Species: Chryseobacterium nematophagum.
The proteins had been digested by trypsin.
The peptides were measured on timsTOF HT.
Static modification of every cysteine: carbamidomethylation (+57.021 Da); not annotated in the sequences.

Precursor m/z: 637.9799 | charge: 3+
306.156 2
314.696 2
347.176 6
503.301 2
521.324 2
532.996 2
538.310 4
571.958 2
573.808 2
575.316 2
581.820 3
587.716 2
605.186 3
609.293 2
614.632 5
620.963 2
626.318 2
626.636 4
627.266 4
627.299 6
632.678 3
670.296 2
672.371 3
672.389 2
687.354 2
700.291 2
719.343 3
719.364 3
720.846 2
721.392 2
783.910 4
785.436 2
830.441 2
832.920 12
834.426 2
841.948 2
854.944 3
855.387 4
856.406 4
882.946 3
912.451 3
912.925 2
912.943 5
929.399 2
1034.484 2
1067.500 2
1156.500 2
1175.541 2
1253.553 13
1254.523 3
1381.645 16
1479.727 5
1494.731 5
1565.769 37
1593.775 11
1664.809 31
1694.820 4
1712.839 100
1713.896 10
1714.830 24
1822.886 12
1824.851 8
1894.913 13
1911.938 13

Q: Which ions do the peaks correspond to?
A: 538.310 y4 | 855.387 y7 +DSD | 1156.500 y9 +DW | 1253.553 y10 +P | 1381.645 y11 +K | 1494.731 y12 +I | 1565.769 y13 +A | 1712.839 y14 +F | 347.176 b3 +AQF | 1694.820 y14-H2O | 1822.886 y15-H2O | 1911.938 precursor

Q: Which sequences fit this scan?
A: AQFAIKPDWDSDMLFK, 0.99

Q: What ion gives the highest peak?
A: What appears at m/z 1712.839 is y14, namely the last 14 residues (FAIKPDWDSDMLFK), charge 1+.

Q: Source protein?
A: TonB-dependent receptor (D1631_11300, A0A3M7TKK6), residues 460 to 475; number of other genes with the same peptide: 1.

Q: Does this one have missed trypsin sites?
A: No missed cleavages.

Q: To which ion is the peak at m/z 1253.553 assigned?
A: m/z 1253.553: y10, the last 10 residues (PDWDSDMLFK), charge 1+.